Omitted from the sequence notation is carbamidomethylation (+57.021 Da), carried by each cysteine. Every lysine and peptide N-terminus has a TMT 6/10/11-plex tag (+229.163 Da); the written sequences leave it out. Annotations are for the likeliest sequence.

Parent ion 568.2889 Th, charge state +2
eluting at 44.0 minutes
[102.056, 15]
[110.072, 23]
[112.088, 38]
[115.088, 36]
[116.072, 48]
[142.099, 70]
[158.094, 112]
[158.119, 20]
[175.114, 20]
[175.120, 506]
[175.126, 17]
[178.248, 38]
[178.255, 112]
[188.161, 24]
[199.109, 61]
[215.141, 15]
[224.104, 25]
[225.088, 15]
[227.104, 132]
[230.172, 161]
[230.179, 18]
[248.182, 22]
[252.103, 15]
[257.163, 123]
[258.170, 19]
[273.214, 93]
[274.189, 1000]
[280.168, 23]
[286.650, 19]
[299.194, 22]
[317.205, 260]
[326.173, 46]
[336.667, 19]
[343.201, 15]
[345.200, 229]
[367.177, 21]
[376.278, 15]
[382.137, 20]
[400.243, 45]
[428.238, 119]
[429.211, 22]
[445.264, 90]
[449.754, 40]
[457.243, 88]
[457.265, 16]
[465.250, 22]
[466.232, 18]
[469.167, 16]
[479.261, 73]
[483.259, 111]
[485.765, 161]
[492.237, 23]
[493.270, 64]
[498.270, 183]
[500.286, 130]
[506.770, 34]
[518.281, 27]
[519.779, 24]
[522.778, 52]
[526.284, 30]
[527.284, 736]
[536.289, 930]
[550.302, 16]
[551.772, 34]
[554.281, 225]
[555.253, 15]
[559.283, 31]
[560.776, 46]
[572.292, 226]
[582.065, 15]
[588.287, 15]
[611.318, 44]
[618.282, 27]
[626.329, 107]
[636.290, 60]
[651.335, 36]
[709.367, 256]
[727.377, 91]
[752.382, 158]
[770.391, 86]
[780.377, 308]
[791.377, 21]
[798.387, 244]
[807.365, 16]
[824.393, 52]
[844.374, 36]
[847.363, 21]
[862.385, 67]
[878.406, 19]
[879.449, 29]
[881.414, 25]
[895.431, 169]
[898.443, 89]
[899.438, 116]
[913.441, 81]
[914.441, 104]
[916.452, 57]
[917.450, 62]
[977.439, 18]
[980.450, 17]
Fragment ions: y1+ +R at 175.120 | y2+ +V at 274.189 | y4+ +PE at 500.286 | y6+ +M(diox)Q at 791.377 | b1+ +D at 345.200 | b3+ +M(diox)Q at 636.290 | b5+ +PE at 862.385 | y1-NH3+ at 158.094 | y2-NH3+ at 257.163 | y4-NH3+ at 483.259 | y5-NH3+ at 611.318 | b3-H2O+ at 618.282 | b5-H2O+ at 844.374 | a1+ at 317.205 | p-H2O++ at 559.283 | int PEV at 326.173 | immonium E at 102.056 | immonium R-NH3 at 112.088 | tag ion at 230.172
Hits: {"DM(diox)QPEVR": "90%"}
Modifications: dioxidation on M2
Calculated mass: 1134.5542 Da
Explained intensity: 32%
Bonds covered: 4 of 6
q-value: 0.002
Protein's organism: Desulfitobacterium hafniense
Stretches of unproven order: M2-Q3, P4-E5

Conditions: Species sampled: Desulfitobacterium hafniense DCB-2. The digesting enzyme was trypsin. Note that the data were acquired on Orbitrap Fusion Lumos with HCD fragmentation.